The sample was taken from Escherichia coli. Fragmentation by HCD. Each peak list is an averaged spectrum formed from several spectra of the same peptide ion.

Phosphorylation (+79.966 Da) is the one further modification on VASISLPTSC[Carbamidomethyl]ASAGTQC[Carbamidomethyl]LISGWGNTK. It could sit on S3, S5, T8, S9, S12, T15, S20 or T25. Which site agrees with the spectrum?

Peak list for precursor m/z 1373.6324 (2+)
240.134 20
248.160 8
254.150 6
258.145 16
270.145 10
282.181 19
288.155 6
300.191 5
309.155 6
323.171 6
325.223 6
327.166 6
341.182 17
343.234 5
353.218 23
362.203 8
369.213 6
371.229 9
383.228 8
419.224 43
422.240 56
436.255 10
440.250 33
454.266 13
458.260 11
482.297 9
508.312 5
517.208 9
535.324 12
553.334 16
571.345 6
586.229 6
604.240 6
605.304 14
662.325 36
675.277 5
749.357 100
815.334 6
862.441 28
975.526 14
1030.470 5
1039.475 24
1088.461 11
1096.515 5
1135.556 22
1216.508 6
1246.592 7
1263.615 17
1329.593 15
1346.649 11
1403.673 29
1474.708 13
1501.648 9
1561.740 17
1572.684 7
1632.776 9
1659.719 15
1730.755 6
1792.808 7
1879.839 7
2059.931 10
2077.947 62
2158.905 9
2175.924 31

The modification is assigned to T15: VASISLPTSC[Carbamidomethyl]ASAGT[Phospho]QC[Carbamidomethyl]LISGWGNTK. Ion(s) y13 at 1501.648 and y14 at 1572.684: match for T15, no match for S12. A fit to y7 at 749.357, y8 at 862.441 and y10 at 1135.556 is obtained with T15 and not with S20. The fragment evidence, y13 at 1501.648, y14 at 1572.684 and y15 at 1659.719, agrees with T15 but not with S9.

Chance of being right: 99%
Identified fragments:
* 240.13 = b3-H2O
* 248.16 = y2
* 258.15 = b3
* 270.15 = internal SIS-H2O
* 288.16 = internal SIS
* 343.23 = a4
* 353.22 = b4-H2O
* 362.20 = y3
* 371.23 = b4
* 419.22 = y4
* 440.25 = b5-H2O
* 458.26 = b5
* 517.21 = internal PTSC[Carbamidomethyl]A
* 553.33 = b6-H2O
* 571.35 = b6
* 604.24 = internal PTSC[Carbamidomethyl]AS
* 605.30 = y5
* 662.33 = y6
* 749.36 = y7
* 862.44 = y8
* 975.53 = y9
* 1039.48 = y20-H3PO4++
* 1088.46 = y20++
* 1135.56 = y10
* 1246.59 = y11-NH3
* 1263.62 = y11
* 1346.65 = y12-H3PO4
* 1403.67 = y13-H3PO4
* 1474.71 = y14-H3PO4
* 1501.65 = y13
* 1561.74 = y15-H3PO4
* 1572.68 = y14
* 1632.78 = y16-H3PO4
* 1659.72 = y15
* 1730.76 = y16
* 1792.81 = y17-H3PO4
* 1879.84 = y18-H3PO4
* 2077.95 = y20-H3PO4
* 2158.91 = y20-NH3
* 2175.92 = y20